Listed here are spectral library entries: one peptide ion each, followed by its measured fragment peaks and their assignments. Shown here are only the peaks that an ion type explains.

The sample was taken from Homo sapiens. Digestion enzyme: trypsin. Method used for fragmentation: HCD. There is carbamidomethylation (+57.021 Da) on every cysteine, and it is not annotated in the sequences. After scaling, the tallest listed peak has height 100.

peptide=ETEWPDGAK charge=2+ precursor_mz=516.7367
129.103	13	y1-H2O
130.087	5	y1-NH3
147.113	11	y1
159.092	82	immonium W
201.124	3	y2-NH3
203.103	9	a2
213.088	24	b2-H2O
218.150	2	y2
231.098	7	b2
275.172	26	y3
332.145	6	a3
341.146	11	internal PDGA
342.131	6	b3-H2O
390.198	6	y4
469.238	8	y5-H2O
487.252	100	y5
528.209	7	b4-H2O
655.323	2	y6-H2O
673.328	23	y6
784.364	7	y7-H2O
802.375	9	y7
ID confidence: 99%

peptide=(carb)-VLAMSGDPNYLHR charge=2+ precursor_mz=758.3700
115.088	18	a1
136.077	13	immonium Y
143.082	41	b1
157.133	4	internal LA-CO
175.120	21	y1
185.128	3	internal LA
256.166	86	b2
312.179	10	y2
327.203	70	b3
425.261	5	y3
799.424	100	y6
971.481	7	y8
1058.510	46	y9
1189.550	29	y10
1260.576	21	y11
ID confidence: 90%